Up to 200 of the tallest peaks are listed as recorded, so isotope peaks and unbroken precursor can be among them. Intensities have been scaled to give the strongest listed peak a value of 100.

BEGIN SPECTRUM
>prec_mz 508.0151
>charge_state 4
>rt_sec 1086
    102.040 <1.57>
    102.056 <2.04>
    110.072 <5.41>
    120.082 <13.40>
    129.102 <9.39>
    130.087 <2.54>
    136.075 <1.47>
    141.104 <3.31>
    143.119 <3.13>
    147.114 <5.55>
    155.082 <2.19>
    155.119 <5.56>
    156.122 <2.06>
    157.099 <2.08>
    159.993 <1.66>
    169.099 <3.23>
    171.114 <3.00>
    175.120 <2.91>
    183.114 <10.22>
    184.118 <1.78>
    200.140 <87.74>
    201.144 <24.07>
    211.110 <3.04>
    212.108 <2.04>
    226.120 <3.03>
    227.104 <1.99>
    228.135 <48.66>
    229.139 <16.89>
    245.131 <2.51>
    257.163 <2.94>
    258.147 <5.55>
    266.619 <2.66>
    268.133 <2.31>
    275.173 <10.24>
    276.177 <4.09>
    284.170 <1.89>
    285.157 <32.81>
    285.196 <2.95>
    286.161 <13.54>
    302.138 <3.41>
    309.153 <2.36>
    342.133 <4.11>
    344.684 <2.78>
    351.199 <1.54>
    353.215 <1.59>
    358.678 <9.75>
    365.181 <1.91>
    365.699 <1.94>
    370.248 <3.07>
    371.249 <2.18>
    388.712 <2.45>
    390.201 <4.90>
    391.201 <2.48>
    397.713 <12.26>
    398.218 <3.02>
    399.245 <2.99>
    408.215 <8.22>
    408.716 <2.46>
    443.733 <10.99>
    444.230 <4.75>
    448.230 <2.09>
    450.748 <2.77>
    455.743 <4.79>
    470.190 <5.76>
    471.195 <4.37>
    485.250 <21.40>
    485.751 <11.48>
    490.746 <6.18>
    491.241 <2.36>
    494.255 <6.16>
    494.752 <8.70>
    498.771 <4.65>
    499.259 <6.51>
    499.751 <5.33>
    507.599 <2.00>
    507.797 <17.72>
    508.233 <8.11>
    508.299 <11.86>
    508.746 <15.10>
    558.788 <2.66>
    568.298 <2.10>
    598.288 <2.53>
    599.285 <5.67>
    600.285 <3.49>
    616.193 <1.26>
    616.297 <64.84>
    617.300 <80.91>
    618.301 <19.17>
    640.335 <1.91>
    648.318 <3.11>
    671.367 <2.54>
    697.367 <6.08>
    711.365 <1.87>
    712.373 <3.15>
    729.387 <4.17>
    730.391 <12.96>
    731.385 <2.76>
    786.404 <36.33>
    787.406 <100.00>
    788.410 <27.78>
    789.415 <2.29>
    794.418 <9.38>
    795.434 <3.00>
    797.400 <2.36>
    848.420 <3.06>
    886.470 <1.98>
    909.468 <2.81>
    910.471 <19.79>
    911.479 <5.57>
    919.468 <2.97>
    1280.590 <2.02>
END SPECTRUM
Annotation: 102.056 Imm-E, 110.072 Imm-H, 120.082 Imm-F, 129.102 y1-H2O, 130.087 y1-NH3, 147.114 y1, 226.120 int(PGA), 266.619 b5++, 284.170 y2, 285.157 y5++, 302.138 b6++, 358.678 b7++, 388.712 y8-H2O++, 397.713 y8++, 398.218 y8++ iso1, 408.215 b8++, 408.716 b8++ iso1, 443.733 b9++, 444.230 b9++ iso1, 448.230 y9++, 485.250 b10-H2O++, 485.751 b10-H2O++ iso1, 494.255 b10++, 558.788 b11-H2O++, 640.335 y6, 697.367 y7, 794.418 y8, 797.400 b8-H2O, 886.470 b9
Best candidate: HEAGHAIVATFTPGADAVHK, 99%
Error: +6.7 ppm
Intensity explained: 20%
Bonds covered: 13 of 19
Peptide ends: one end was not made by the enzyme

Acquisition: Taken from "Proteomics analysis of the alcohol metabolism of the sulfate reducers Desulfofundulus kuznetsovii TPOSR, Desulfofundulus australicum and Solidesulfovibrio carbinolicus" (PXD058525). Experimental condition: material: cells; genotype: wild type; treatment: electron donor: methanol; dose: 20 mM; medium: sulfate basal medium with cobalt and vitamin B12; time: mid-exponential phase. The enzyme used for digestion was trypsin. MS/MS on Orbitrap Exploris 480, fragmentation by HCD.